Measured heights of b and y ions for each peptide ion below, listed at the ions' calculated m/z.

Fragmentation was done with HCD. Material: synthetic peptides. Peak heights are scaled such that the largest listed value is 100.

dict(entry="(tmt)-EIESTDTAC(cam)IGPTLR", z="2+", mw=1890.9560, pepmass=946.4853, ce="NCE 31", mz=[175.119, 288.203, 359.213, 472.297, 486.303, 543.325, 601.339, 656.409, 688.371, 789.419, 816.440, 887.477, 904.446, 988.524, 1005.494, 1076.531, 1103.551, 1204.599, 1236.562, 1291.631, 1349.646, 1420.674, 1533.758, 1717.852], intensity=[35.0, 3.0, 88.0, 44.0, 6.0, 35.0, 48.0, 9.0, 18.0, 9.0, 53.0, 13.0, 93.0, 100.0, 13.0, 24.0, 21.0, 19.0, 31.0, 58.0, 29.0, 49.0, 53.0, 11.0], label=["y1", "y2", "b1", "b2", "y4", "y5", "b3", "y6", "b4", "b5", "y7", "y8", "b6", "y9", "b7", "b8", "y10", "y11", "b9", "y12", "b10", "y13", "y14", "b14"])

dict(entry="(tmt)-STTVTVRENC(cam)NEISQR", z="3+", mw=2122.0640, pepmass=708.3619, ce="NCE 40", mz=[175.119, 303.178, 317.202, 390.210, 418.250, 487.795, 503.294, 519.298, 552.317, 609.338, 618.366, 632.336, 689.353, 702.836, 719.414, 746.379, 753.360, 802.894, 810.896, 818.482, 853.418, 867.438, 903.942, 906.410, 910.954, 974.983, 1020.453, 1149.495, 1305.596], intensity=[100.0, 14.0, 20.0, 31.0, 12.0, 14.0, 49.0, 57.0, 6.0, 10.0, 59.0, 18.0, 17.0, 7.0, 54.0, 58.0, 4.0, 10.0, 89.0, 19.0, 16.0, 17.0, 11.0, 21.0, 16.0, 29.0, 33.0, 45.0, 4.0], label=["y1", "y2", "b1", "y3", "b2", "b7^2", "y4", "b3", "b8^2", "b9^2", "b4", "y5", "b10^2", "y11^2", "b5", "y6", "y12^2", "y13^2", "b12^2", "b6", "y14^2", "b13^2", "y15^2", "y7", "b14^2", "b15^2", "y8", "y9", "y10"])

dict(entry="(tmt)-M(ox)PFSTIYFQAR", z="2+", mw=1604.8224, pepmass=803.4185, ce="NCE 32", mz=[175.119, 246.156, 374.215, 377.206, 521.283, 615.319, 621.327, 684.346, 708.359, 797.430, 809.406, 898.478, 922.491, 985.510, 1085.554, 1132.579, 1229.631, 1232.622, 1360.681], intensity=[24.0, 3.0, 3.0, 41.0, 4.0, 3.0, 2.0, 8.0, 2.0, 8.0, 5.0, 10.0, 7.0, 11.0, 5.0, 5.0, 100.0, 3.0, 1.0], label=["y1", "y2", "y3", "b1", "y4", "y10^2", "b3", "y5", "b4", "y6", "b5", "y7", "b6", "y8", "b7", "y9", "y10", "b8", "b9"])

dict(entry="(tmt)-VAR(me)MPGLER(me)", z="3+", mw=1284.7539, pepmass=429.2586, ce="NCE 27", mz=[189.135, 285.700, 293.171, 318.177, 329.239, 351.220, 358.692, 400.276, 428.257, 431.261, 479.269, 484.799, 488.283, 549.321, 585.336, 716.376], intensity=[66.0, 40.0, 55.0, 2.0, 9.0, 18.0, 12.0, 16.0, 9.0, 6.0, 10.0, 19.0, 21.0, 96.0, 100.0, 15.0], label=["y1", "b3^2", "y5^2", "y2", "b1", "b4^2", "y6^2", "b2", "b6^2", "y3", "y8^2", "b7^2", "y4", "b8^2", "y5", "y6"])

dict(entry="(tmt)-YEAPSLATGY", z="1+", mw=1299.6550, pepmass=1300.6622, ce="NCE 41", mz=[182.081, 239.103, 393.234, 522.276, 593.313, 690.366, 777.398, 890.482], intensity=[2.0, 2.0, 53.0, 100.0, 28.0, 7.0, 11.0, 2.0], label=["y1", "y2", "b1", "b2", "b3", "b4", "b5", "b6"])

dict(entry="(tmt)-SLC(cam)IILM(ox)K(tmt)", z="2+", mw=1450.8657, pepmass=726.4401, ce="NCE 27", mz=[317.202, 376.276, 430.286, 523.311, 590.317, 636.395, 703.401, 749.479, 816.485, 862.563, 929.569, 1022.594, 1076.604, 1135.678], intensity=[88.0, 82.0, 100.0, 68.0, 68.0, 86.0, 98.0, 61.0, 86.0, 25.0, 42.0, 27.0, 15.0, 15.0], label=["b1", "y1", "b2", "y2", "b3", "y3", "b4", "y4", "b5", "y5", "b6", "y6", "b7", "y7"])

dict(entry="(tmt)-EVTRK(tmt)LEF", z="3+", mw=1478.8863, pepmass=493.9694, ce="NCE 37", mz=[166.086, 358.219, 359.213, 458.281, 511.813, 559.329, 561.348, 715.430, 765.471], intensity=[72.0, 28.0, 60.0, 100.0, 16.0, 52.0, 80.0, 32.0, 36.0], label=["y1", "b4^2", "b1", "b2", "y6^2", "b3", "y7^2", "b4", "y4"])

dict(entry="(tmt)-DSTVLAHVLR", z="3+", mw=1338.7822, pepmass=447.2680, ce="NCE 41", mz=[175.119, 262.669, 288.203, 298.187, 345.197, 387.271, 432.229, 524.330, 533.277, 595.367, 632.345, 708.452, 745.429, 807.520, 816.466], intensity=[41.0, 24.0, 19.0, 5.0, 23.0, 39.0, 38.0, 28.0, 100.0, 33.0, 50.0, 14.0, 14.0, 1.0, 5.0], label=["y1", "y4^2", "y2", "y5^2", "b1", "y3", "b2", "y4", "b3", "y5", "b4", "y6", "b5", "y7", "b6"])

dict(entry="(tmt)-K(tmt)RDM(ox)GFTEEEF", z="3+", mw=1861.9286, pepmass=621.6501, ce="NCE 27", mz=[166.086, 295.129, 424.171, 429.782, 503.299, 605.344, 655.868, 720.389, 784.911, 849.432], intensity=[81.3, 6.7, 2.7, 13.3, 1.3, 8.0, 10.7, 41.3, 96.0, 100.0], label=["y1", "y2", "y3", "b3^2", "b4^2", "b6^2", "b7^2", "b8^2", "b9^2", "b10^2"])

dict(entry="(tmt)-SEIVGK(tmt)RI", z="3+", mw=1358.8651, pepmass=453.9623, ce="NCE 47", mz=[132.102, 288.203, 317.202, 351.745, 401.279, 446.245, 457.821, 522.342, 559.329, 658.397, 702.482, 715.419, 801.551], intensity=[2.0, 4.0, 22.0, 1.0, 10.0, 100.0, 2.0, 2.0, 30.0, 7.0, 2.0, 4.0, 2.0], label=["y1", "y2", "b1", "y4^2", "y5^2", "b2", "y6^2", "y7^2", "b3", "b4", "y4", "b5", "y5"])

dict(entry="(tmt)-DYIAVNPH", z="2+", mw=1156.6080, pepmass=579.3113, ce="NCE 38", mz=[156.077, 253.130, 345.197, 367.172, 508.260, 621.345, 692.382, 791.450, 905.493, 1002.546], intensity=[65.0, 70.0, 19.0, 3.0, 37.0, 53.0, 100.0, 40.0, 30.0, 2.0], label=["y1", "y2", "b1", "y3", "b2", "b3", "b4", "b5", "b6", "b7"])

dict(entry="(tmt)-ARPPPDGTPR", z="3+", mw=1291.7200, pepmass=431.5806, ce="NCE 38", mz=[175.119, 229.158, 272.172, 321.664, 326.211, 370.190, 418.717, 430.241, 432.250, 457.308, 460.761, 511.285, 545.268, 642.321, 739.373, 836.426], intensity=[20.0, 11.0, 8.0, 4.0, 3.0, 11.0, 5.0, 30.0, 100.0, 5.0, 12.0, 9.0, 9.0, 25.0, 8.0, 11.0], label=["y1", "b2^2", "y2", "y6^2", "b4^2", "y7^2", "y8^2", "y4", "b6^2", "b2", "b7^2", "b8^2", "y5", "y6", "y7", "y8"])

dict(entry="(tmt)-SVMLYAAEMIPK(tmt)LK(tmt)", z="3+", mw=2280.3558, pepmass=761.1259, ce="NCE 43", mz=[317.202, 376.276, 416.271, 472.339, 489.360, 528.881, 547.311, 594.401, 658.922, 660.395, 694.441, 729.960, 811.491, 823.459, 846.618, 894.496, 897.009, 943.670, 965.533, 1056.755, 1094.575, 1187.795, 1225.616, 1316.838, 1338.700, 1387.875], intensity=[41.0, 48.0, 48.0, 78.0, 30.0, 10.0, 75.0, 5.0, 2.0, 100.0, 3.0, 4.0, 2.0, 57.0, 8.0, 39.0, 3.0, 83.0, 23.0, 8.0, 34.0, 2.0, 9.0, 2.0, 2.0, 3.0], label=["b1", "y1", "b2", "y4^2", "y2", "y5^2", "b3", "y6^2", "y7^2", "b4", "y8^2", "y9^2", "y10^2", "b5", "y3", "b6", "b12^2", "y4", "b7", "y5", "b8", "y6", "b9", "y7", "b10", "y8"])

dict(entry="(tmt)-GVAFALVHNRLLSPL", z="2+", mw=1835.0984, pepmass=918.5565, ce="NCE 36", mz=[229.155, 287.192, 386.260, 457.297, 569.832, 604.366, 647.883, 675.403, 698.456, 704.425, 760.967, 788.487, 804.483, 812.499, 887.555, 949.558, 1048.626, 1161.710, 1232.747, 1379.816, 1450.853], intensity=[60.0, 66.2, 72.3, 92.3, 20.0, 76.9, 56.9, 83.1, 26.1, 41.5, 43.1, 100.0, 36.9, 38.5, 89.2, 60.0, 41.5, 36.9, 36.9, 75.4, 30.8], label=["y2", "b1", "b2", "b3", "b9^2", "b4", "b10^2", "b5", "y6", "b11^2", "b12^2", "b6", "b13^2", "y7", "b7", "y8", "y9", "y10", "y11", "y12", "y13"])